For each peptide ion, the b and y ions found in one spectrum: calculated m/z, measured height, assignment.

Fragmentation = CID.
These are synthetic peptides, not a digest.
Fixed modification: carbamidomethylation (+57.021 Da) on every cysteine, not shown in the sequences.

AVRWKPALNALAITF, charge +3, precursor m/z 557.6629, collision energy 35
166.086,4 y1
171.113,1 b2
267.134,11 y2
321.198,1 b5²⁺
327.214,1 b3
380.218,1 y3
405.243,1 b7²⁺
451.255,1 y4
461.785,1 b8²⁺
513.293,1 b4
518.806,1 b9²⁺
554.325,1 b10²⁺
564.339,1 y5
579.848,1 y11²⁺
610.867,1 b11²⁺
635.376,1 y6
641.388,1 b5
646.385,7 b12²⁺
672.887,1 y12²⁺
702.927,38 b13²⁺
738.441,1 b6
749.419,1 y7
750.938,1 y13²⁺
753.451,100 b14²⁺
800.472,1 y14²⁺
809.478,1 b7
862.503,1 y8
922.562,1 b8
933.540,1 y9
1030.593,1 y10
1036.605,1 b9
1107.642,1 b10
1220.726,1 b11

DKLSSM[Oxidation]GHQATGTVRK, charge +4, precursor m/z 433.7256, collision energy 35
134.766,1 y3³⁺
147.113,3 y1
152.111,1 y2²⁺
168.448,1 y4³⁺
179.110,1 b3²⁺
187.455,1 y5³⁺
244.129,12 b2
244.817,2 y7³⁺
252.169,6 y4²⁺
266.142,1 b5²⁺
280.679,4 y5²⁺
287.503,1 y8³⁺
303.214,3 y2
331.203,3 y6²⁺
333.189,1 y9³⁺
334.155,1 b9³⁺
352.197,4 y10³⁺
357.213,10 b3
366.722,2 y7²⁺
368.171,3 b7²⁺
391.517,7 b11³⁺
402.282,14 y3
410.524,5 b12³⁺
436.700,1 b8²⁺
444.207,5 b13³⁺
444.245,5 b4
459.230,45 y13³⁺
477.230,3 b14³⁺
496.924,100 y14³⁺
499.281,5 y9²⁺
500.729,6 b9²⁺
503.330,7 y4
527.791,21 y10²⁺
529.263,15 b15³⁺
531.277,5 b5
536.248,9 b10²⁺
539.623,3 y15³⁺
560.352,17 y5
586.772,2 b11²⁺
601.309,6 y11²⁺
615.283,3 b12²⁺
644.825,13 y12²⁺
661.399,6 y6
665.806,1 b13²⁺
678.313,1 b6
688.341,14 y13²⁺
715.341,1 b14²⁺
732.436,1 y7
735.334,1 b7
793.391,1 b15²⁺
860.495,1 y8
872.393,1 b8
1054.575,1 y10

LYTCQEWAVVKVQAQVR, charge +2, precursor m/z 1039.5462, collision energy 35
378.202,1 b3
402.246,3 y3
464.290,1 y8²⁺
473.283,9 y4
538.233,1 b4
549.343,1 y10²⁺
601.342,40 y5
642.383,2 y11²⁺
666.292,3 b5
700.410,56 y6
706.904,3 y12²⁺
739.379,1 b12²⁺
770.933,5 y13²⁺
795.334,9 b6
803.408,1 b13²⁺
828.505,100 y7
850.949,15 y14²⁺
901.473,48 y15²⁺
902.956,1 b15²⁺
927.573,95 y8
981.413,11 b7
983.004,28 y16²⁺
1026.642,53 y9
1052.451,9 b8
1097.679,68 y10
1151.519,25 b9
1250.587,17 b10
1283.758,72 y11
1378.682,2 b11
1412.801,29 y12
1477.751,32 b12
1540.859,11 y13
1605.809,8 b13
1676.846,2 b14
1700.890,2 y14
1801.938,2 y15
1804.905,3 b15
1903.974,5 b16

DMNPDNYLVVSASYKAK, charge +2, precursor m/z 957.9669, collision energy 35
346.245,5 y3
361.118,5 b3
427.243,1 y8²⁺
458.170,3 b4
509.308,4 y4
533.319,2 y10²⁺
573.197,5 b5
596.340,18 y5
614.850,2 y11²⁺
667.377,23 y6
671.872,14 y12²⁺
687.240,5 b6
729.385,11 y13²⁺
754.409,92 y7
777.912,86 y14²⁺
834.933,69 y15²⁺
850.304,23 b7
853.478,100 y8
884.914,20 b16²⁺
900.453,68 y16²⁺
952.546,5 y9
963.388,1 b8
1062.456,14 b9
1065.630,55 y10
1161.525,14 b10
1228.694,28 y11
1248.557,3 b11
1319.594,2 b12
1342.737,36 y12
1406.626,3 b13
1457.763,8 y13
1554.816,45 y14
1569.689,1 b14
1668.859,2 y15
1697.784,1 b15
1768.821,7 b16

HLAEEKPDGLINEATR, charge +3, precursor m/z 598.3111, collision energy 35
174.106,1 y3²⁺
175.119,1 y1
226.119,1 b4²⁺
251.150,19 b2
276.167,1 y2
295.648,1 y5²⁺
322.187,2 b3
347.204,4 y3
352.190,1 y6²⁺
354.687,1 b6²⁺
403.214,1 b7²⁺
408.732,1 y7²⁺
451.230,6 b4
460.727,10 b8²⁺
476.246,3 y4
489.238,1 b9²⁺
494.757,1 y9²⁺
543.283,11 y10²⁺
545.780,5 b10²⁺
580.273,8 b5
590.289,13 y5
602.322,1 b11²⁺
607.330,4 y11²⁺
659.344,1 b12²⁺
671.852,8 y12²⁺
703.373,12 y6
708.367,8 b6
723.865,2 b13²⁺
736.373,7 y13²⁺
759.383,1 b14²⁺
771.892,100 y14²⁺
805.420,1 b7
816.457,2 y7
828.434,34 y15²⁺
873.479,15 y8
920.447,1 b8
977.469,1 b9
988.506,3 y9
1085.559,19 y10
1090.553,1 b10
1203.637,1 b11
1213.654,1 y11
1342.696,1 y12
1471.739,1 y13

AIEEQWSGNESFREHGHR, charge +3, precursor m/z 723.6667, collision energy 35
312.178,1 y2
314.171,3 b3
318.154,1 y5²⁺
369.199,5 y3
396.205,2 y6²⁺
443.214,5 b4
469.739,2 y7²⁺
506.258,3 y4
513.255,5 y8²⁺
571.272,8 b5
634.798,7 y10²⁺
635.301,7 y5
663.308,33 y11²⁺
706.824,60 y12²⁺
757.352,6 b6
767.850,1 b13²⁺
791.402,8 y6
799.864,85 y13²⁺
832.371,1 b14²⁺
844.384,4 b7
863.893,43 y14²⁺
900.900,4 b15²⁺
901.405,4 b8
928.415,55 y15²⁺
929.411,14 b16²⁺
938.470,1 y7
992.936,100 y16²⁺
997.941,8 b17²⁺
1015.448,1 b9
1025.502,1 y8
1049.478,1 y17²⁺
1144.491,1 b10
1154.545,1 y9
1231.523,1 b11
1378.591,1 b12
1663.735,1 b14

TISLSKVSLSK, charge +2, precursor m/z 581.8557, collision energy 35
215.139,9 b2
234.145,4 y2
267.168,1 y5²⁺
302.171,7 b3
331.216,1 y6²⁺
347.229,2 y3
365.229,1 b7²⁺
374.732,1 y7²⁺
415.255,1 b4
431.274,2 y8²⁺
434.261,8 y4
474.790,100 y9²⁺
502.287,3 b5
531.332,6 y10²⁺
533.329,10 y5
630.382,3 b6
661.424,8 y6
729.451,5 b7
748.456,26 y7
816.483,3 b8
861.540,10 y8
929.567,4 b9
948.572,70 y9
1016.599,7 b10

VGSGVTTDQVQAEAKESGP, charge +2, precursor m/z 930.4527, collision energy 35
260.124,1 y3
301.151,6 b4
389.167,6 y4
400.219,19 b5
501.267,8 b6
508.256,1 y10²⁺
517.262,54 y5
572.286,5 y11²⁺
588.299,76 y6
602.314,10 b7
680.323,2 y13²⁺
717.341,75 y7
730.847,7 y14²⁺
736.373,4 b15²⁺
780.381,6 y15²⁺
788.378,92 y8
800.894,75 b16²⁺
808.892,11 y16²⁺
844.410,84 b17²⁺
845.400,29 b9
852.408,8 y17²⁺
872.921,100 b18²⁺
880.919,8 y18²⁺
916.437,26 y9
944.468,29 b10
1015.505,42 y10
1072.527,50 b11
1143.564,71 y11
1258.591,41 y12
1272.607,48 b13
1343.644,46 b14
1359.639,40 y13
1460.686,75 y14
1471.739,21 b15
1559.755,3 y15
1600.781,11 b16
1616.776,1 y16
1687.813,3 b17
1703.808,1 y17
1744.835,2 b18

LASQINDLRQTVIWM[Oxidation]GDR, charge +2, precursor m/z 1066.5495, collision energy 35
347.167,3 y3
400.219,2 b4
494.203,2 y4
506.283,2 b9²⁺
513.303,3 b5
561.274,1 y9²⁺
570.312,1 b10²⁺
620.836,1 b11²⁺
627.346,2 b6
639.325,2 y10²⁺
670.370,1 b12²⁺
680.282,9 y5
695.867,100 y11²⁺
742.373,25 b7
753.380,4 y12²⁺
793.366,8 y6
810.402,4 y13²⁺
819.952,2 b14²⁺
855.457,1 b8
866.944,4 y14²⁺
892.435,6 y7
893.469,1 b15²⁺
921.980,2 b16²⁺
930.973,3 y15²⁺
974.489,6 y16²⁺
979.494,2 b17²⁺
993.482,13 y8
1010.007,3 y17²⁺
1011.558,17 b9
1121.541,9 y9
1139.617,5 b10
1240.664,5 b11
1277.642,2 y10
1339.733,17 b12
1390.726,26 y11
1452.817,29 b13
1505.753,1 y12
1619.796,1 y13
1638.896,11 b14
1732.880,1 y14
1785.932,2 b15
1842.953,1 b16
1860.938,2 y15
1957.980,50 b17

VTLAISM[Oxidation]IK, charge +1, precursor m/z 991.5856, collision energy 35
314.207,1 b3
385.245,16 b4
407.232,23 y3
494.264,100 y4
498.329,39 b5
585.361,11 b6
607.348,38 y5
678.385,51 y6
732.396,81 b7
791.470,32 y7
845.480,58 b8
892.517,8 y8

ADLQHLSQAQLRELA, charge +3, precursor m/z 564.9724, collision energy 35
187.071,2 b2
203.139,1 y2
283.140,1 b5²⁺
300.155,1 b3
301.187,1 y5²⁺
332.182,1 y3
339.682,1 b6²⁺
365.216,2 y6²⁺
383.198,2 b7²⁺
400.735,5 y7²⁺
428.214,2 b4
447.227,14 b8²⁺
464.764,7 y8²⁺
482.746,15 b9²⁺
488.283,15 y4
508.280,22 y9²⁺
546.775,30 b10²⁺
565.273,1 b5
601.367,27 y5
603.317,12 b11²⁺
633.352,4 y11²⁺
678.357,4 b6
681.368,13 b12²⁺
697.381,4 y12²⁺
729.425,16 y6
745.889,100 b13²⁺
753.923,9 y13²⁺
765.389,5 b7
800.462,10 y7
802.431,83 b14²⁺
811.436,4 y14²⁺
893.448,5 b8
928.521,4 y8
964.485,3 b9
1015.553,1 y9
1092.543,1 b10
1128.637,1 y10
1205.627,1 b11

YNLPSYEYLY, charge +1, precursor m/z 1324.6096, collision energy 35
391.198,1 b3
458.229,1 y3
488.250,1 b4
575.282,1 b5
587.271,1 y4
738.346,6 b6
750.334,1 y5
837.367,1 y6
867.388,18 b7
934.419,56 y7
1030.452,42 b8
1047.503,22 y8
1143.536,100 b9
1161.546,1 y9

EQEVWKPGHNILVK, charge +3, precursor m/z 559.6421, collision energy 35
246.181,1 y2
258.108,1 b2
359.265,1 y3
362.229,2 y6²⁺
387.151,1 b3
390.740,1 y7²⁺
400.701,1 b6²⁺
439.266,14 y8²⁺
472.349,1 y4
486.219,1 b4
503.314,52 y9²⁺
546.267,1 b9²⁺
586.392,3 y5
596.353,100 y10²⁺
603.289,1 b10²⁺
645.888,31 y11²⁺
659.831,1 b11²⁺
672.299,1 b5
710.409,43 y12²⁺
723.451,1 y6
765.907,3 b13²⁺
774.438,1 y13²⁺
780.473,1 y7
800.394,1 b6
877.525,11 y8
897.446,1 b7
954.468,1 b8
1005.620,1 y9
1091.527,1 b9